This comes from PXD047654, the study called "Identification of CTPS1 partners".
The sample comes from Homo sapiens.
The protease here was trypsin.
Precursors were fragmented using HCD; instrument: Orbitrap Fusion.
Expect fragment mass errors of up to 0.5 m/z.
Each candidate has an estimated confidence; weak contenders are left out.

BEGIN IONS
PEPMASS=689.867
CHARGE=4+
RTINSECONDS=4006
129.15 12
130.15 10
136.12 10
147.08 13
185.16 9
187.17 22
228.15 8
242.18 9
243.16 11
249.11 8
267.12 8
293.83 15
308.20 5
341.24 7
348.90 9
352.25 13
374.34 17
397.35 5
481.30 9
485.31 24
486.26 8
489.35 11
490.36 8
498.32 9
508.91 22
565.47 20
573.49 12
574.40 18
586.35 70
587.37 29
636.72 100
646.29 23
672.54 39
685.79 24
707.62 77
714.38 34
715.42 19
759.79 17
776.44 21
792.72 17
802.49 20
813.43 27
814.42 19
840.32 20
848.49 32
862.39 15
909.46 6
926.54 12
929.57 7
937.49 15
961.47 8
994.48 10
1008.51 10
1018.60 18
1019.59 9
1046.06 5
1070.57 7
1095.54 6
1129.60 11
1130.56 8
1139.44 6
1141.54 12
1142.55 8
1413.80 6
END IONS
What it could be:
- TLHEWLQQHGIPGLQGVDTRELTK: 99%
Modifications: none
Elemental formula: C122H194N36O37
Calculated mass: 2755.4406 Da
Explained intensity: 34%
Cleavages seen: 11 of 23
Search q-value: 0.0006
Source protein: Multifunctional protein CAD (CAD, P27708)
Organism: Homo sapiens
Precursor neutral mass: 2755.439 Da
Order not fixed by the main ion series: T1-L2, E4-W5, L6-H9, G10-I11, P12-Q15, R20-T23
Marked peaks:
147.08,y(1)+
646.29,y(5)+
374.34,y(6)++
862.39,y(7)+
961.47,y(8)+
1018.60,y(9)+
1413.80,y(13)+
707.62,y(13)++
792.72,y(15)++
1046.06,y(19)++
802.49,y(21)+++
848.49,y(22)+++
352.25,b(3)+
672.54,b(11)++
129.15,y(1)-H2O+
187.17,a(2)+
1008.51,a(8)+
481.30,b(4)+ or y(8)++
1129.60,y(10)-NH3+ or y(20)-H2O++
1019.59,y(9)+ isotope